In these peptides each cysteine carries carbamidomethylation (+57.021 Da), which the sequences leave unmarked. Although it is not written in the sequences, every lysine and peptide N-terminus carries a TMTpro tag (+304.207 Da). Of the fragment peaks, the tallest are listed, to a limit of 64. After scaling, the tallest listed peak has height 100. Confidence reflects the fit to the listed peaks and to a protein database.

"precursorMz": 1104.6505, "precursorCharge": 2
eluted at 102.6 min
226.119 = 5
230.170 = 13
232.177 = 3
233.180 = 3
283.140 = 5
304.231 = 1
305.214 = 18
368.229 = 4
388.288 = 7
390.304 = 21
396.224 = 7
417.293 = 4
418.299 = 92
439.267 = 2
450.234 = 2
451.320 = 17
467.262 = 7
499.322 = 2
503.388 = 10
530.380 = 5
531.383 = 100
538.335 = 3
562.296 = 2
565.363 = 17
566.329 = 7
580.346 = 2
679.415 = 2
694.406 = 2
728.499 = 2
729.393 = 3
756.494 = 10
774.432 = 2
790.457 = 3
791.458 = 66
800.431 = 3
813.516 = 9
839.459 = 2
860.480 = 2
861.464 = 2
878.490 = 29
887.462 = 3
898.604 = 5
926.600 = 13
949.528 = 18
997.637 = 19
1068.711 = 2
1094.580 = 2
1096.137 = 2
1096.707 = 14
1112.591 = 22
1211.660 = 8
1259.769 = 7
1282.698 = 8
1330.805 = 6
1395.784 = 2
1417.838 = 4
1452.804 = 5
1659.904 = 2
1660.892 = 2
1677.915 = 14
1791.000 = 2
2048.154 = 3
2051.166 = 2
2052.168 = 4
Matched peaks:
| m/z | ion |
|---|---|
| 451.32 | y1 |
| 565.36 | y2 |
| 694.41 | y3 |
| 791.46 | y4 |
| 878.49 | y5 |
| 949.53 | y6 |
| 1112.59 | y7 |
| 1211.66 | y8 |
| 1282.70 | y9 |
| 1395.78 | y10 |
| 1452.80 | y11 |
| 1677.92 | y13 |
| 839.46 | y13²⁺ |
| 1791.00 | y14 |
| 418.30 | b1 |
| 531.38 | b2 |
| 756.49 | b4 |
| 813.52 | b5 |
| 926.60 | b6 |
| 997.64 | b7 |
| 1096.71 | b8 |
| 1259.77 | b9 |
| 1330.81 | b10 |
| 1417.84 | b11 |
| 774.43 | y4-NH3 |
| 860.48 | y5-H2O |
| 861.46 | y5-NH3 |
| 1094.58 | y7-H2O |
| 1659.90 | y13-H2O |
| 1660.89 | y13-NH3 |
| 390.30 | a1 |
| 503.39 | a2 |
| 728.50 | a4 |
| 898.60 | a6 |
| 1068.71 | a8 |
| 1096.14 | precursor-NH3²⁺ |
| 226.12 | internal PQ |
| 283.14 | internal PQG |
| 396.22 | internal LPQG |
| 467.26 | internal PQGLA |
| 566.33 | internal PQGLAV |
| 305.21 | intact tag |
Candidate: LLPQGLAVYASPENK
Chance of being right: 99%
Lower-ranked matches: none found
Modifications: only the fixed ones | Mass error: +2.4 ppm | Intensity explained: 89% | Cleavages seen: 13 of 14 | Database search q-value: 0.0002 | Neutral mass: 2207.286 Da | Residues whose order the peaks leave open: P3-Q4

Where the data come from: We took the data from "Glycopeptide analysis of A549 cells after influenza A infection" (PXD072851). Sample details: organism: Homo sapiens; influenza A virus; strain: A549; material: cells; fraction: F13. Digest: trypsin. Tandem mass spectra were obtained by HCD.